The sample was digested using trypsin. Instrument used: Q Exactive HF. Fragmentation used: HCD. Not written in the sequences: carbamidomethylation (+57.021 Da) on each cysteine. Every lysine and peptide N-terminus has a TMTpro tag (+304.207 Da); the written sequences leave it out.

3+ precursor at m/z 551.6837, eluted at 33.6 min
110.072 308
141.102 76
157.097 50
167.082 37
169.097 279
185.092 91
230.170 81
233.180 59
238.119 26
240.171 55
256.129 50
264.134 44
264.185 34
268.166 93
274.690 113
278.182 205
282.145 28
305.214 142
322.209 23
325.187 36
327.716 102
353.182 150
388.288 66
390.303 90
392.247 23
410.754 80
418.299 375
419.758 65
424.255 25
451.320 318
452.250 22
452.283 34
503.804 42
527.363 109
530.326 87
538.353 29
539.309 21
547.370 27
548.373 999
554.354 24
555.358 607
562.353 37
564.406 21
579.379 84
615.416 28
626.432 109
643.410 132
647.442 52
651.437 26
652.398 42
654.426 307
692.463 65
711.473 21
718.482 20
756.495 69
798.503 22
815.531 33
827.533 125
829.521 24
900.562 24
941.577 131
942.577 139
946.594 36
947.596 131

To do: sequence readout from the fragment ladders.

The precursor at m/z 551.6837, charge 3+, has a neutral mass of 1652.029 Da.

y series, read from the C-terminus, starting from water plus a proton (19.018):
y1 451.320: +432.302 = K(+304.21)
y2 548.373: +97.053 = P
y3 647.442: +99.069 = V
y4 718.482: +71.040 = A
y5 815.531: +97.049 = P
Spacing between the final y ion and MH+: 837.51 = a gap of unknown composition

Starting from a proton (1.007), the b series reads from the N-terminus:
b1 418.299: +417.292 = L/I with the terminal +304.21
b2 555.358: +137.059 = H
b3 654.426: +99.068 = V

The complement of y 815.531 lies 184.09 from b 654.426: perhaps P + S (order unknown)

Partial sequence: LHV[184.09 Da]PAVPK. L is written for L/I.

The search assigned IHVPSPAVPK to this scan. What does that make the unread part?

184.09 = PS (calculated 184.085)
Total: 1652.027 Da calculated, 1652.029 Da from the precursor.

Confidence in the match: near certain, 99%
Ion assignments:
| m/z | ion |
|---|---|
| 110.07 | imm H |
| 141.10 | int PA-CO |
| 157.10 | int PS-CO |
| 167.08 | int PS-H2O |
| 169.10 | int PA |
| 185.09 | int PS |
| 238.12 | int SPA-H2O |
| 256.13 | int SPA |
| 264.13 | int PSP-H2O |
| 268.17 | int PAV |
| 274.69 | y2 2+ |
| 278.18 | b2 2+ |
| 282.15 | int PSP |
| 305.21 | whole tag |
| 327.72 | b3 2+ |
| 353.18 | int PSPA |
| 390.30 | a1 |
| 410.75 | b5-H2O 2+ |
| 418.30 | b1 |
| 419.76 | b5 2+ |
| 451.32 | y1 |
| 452.25 | int PSPAV |
| 503.80 | b7 2+ |
| 527.36 | a2 |
| 548.37 | y2 |
| 555.36 | b2 |
| 626.43 | a3 |
| 647.44 | y3 |
| 654.43 | b3 |
| 718.48 | y4 |
| 798.50 | y5-NH3 |
| 815.53 | y5 |